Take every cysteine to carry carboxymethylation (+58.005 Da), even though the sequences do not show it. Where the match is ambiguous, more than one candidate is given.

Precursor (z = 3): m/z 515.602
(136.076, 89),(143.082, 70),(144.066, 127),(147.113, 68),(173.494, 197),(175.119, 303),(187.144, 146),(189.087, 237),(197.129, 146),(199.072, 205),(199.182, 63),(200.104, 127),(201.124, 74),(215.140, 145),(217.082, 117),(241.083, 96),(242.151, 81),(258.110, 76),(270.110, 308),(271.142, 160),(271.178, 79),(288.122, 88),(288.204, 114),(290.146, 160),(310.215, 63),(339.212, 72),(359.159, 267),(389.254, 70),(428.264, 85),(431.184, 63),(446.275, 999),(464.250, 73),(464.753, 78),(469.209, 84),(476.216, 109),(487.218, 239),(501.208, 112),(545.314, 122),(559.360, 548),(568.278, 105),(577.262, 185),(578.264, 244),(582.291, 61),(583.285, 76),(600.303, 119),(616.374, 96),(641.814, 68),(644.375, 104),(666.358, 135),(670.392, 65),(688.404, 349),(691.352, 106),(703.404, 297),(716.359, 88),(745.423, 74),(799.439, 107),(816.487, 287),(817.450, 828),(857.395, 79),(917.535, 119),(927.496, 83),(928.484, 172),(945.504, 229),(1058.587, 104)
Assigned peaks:
* 175.12 = y1 +R
* 288.20 = y2 +L
* 389.25 = y3 +T
* 446.28 = y4 +G
* 559.36 = y5 +L
* 688.40 = y6 +E
* 817.45 = y7 +E
* 945.50 = y8 +Q
* 1058.59 = y9 +I
* 217.08 = b2 +DT
* 288.12 = b3 +A
* 359.16 = b4 +A
* 487.22 = b5 +Q
* 600.30 = b6 +I
* 857.40 = b8 +QE
* 271.18 = y2-NH3
* 428.26 = y4-H2O
* 670.39 = y6-H2O
* 799.44 = y7-H2O
* 927.50 = y8-H2O
* 928.48 = y8-NH3
* 464.25 = y8-H2O++
* 199.07 = b2-H2O
* 270.11 = b3-H2O
* 469.21 = b5-H2O
* 582.29 = b6-H2O
* 189.09 = a2
* 143.08 = int(AA)
* 200.10 = int(AQ)
* 242.15 = int(QI)
* 258.11 = int(QE)
* 271.14 = int(AAQ)
* 464.75 = y8-H2O++ M+1
Proposed peptide: DTAAQIQEELGTLR
P(correct): 99%
Theoretical neutral mass: 1543.7842 Da
Share of listed intensity explained: 63%
Bonds covered: 12 of 13
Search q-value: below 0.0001
Neutral mass: 1543.784 Da
Another precursor seems to contribute: LTLSALLDGK, charge 2, m/z 515.81; its peaks: y1 147.11, b2 215.14, y6 616.37, y7 703.40, y8 816.49, y9 917.54

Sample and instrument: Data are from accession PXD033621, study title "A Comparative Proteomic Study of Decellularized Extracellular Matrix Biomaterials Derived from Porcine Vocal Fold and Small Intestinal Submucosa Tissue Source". The sample was obtained from Sus scrofa. Sample conditions: material: vocal fold; treatment: decellularized. Digest: trypsin. Tandem mass spectra were obtained on Orbitrap Fusion.